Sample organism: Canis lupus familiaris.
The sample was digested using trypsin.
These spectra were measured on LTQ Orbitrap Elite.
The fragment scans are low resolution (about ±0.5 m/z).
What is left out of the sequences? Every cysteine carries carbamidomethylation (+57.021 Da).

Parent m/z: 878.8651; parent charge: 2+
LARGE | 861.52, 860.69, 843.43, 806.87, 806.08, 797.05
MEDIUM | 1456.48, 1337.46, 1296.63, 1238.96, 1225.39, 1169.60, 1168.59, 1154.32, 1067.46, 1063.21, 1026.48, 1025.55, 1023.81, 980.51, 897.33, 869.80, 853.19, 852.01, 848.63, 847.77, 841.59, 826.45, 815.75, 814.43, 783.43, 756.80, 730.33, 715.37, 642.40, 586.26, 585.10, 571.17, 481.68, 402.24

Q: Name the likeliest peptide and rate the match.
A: {"QETDDTSHQEAACHK": "99%"}

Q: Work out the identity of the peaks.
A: y6 (715.37), y7 +Q (843.43), y8 +H (980.51), y9 +S (1067.46), y10 +T (1168.59), y10++ (585.10), y11++ +D (642.40), y7-NH3 (826.45), b5-H2O (571.17), b8-NH3 (897.33), b9-NH3 (1025.55), b10-NH3 (1154.32), b11-NH3 (1225.39), b12-NH3 (1296.63), b13-NH3 (1456.48), b14-H2O++ (797.05), b14++ or y14-H2O++ (806.08), p-H2O++ (869.80)

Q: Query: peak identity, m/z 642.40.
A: m/z 642.40 corresponds to y11++, i.e. the last 11 residues (DTSHQEAACHK), charge 2+.

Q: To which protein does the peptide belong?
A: Alpha-1-antiproteinase (SERPINA1, P34955, Bos taurus), residues 33 to 47.

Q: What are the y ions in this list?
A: y6, y7, y8, y9, y10 and y11.

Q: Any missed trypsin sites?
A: Zero missed sites.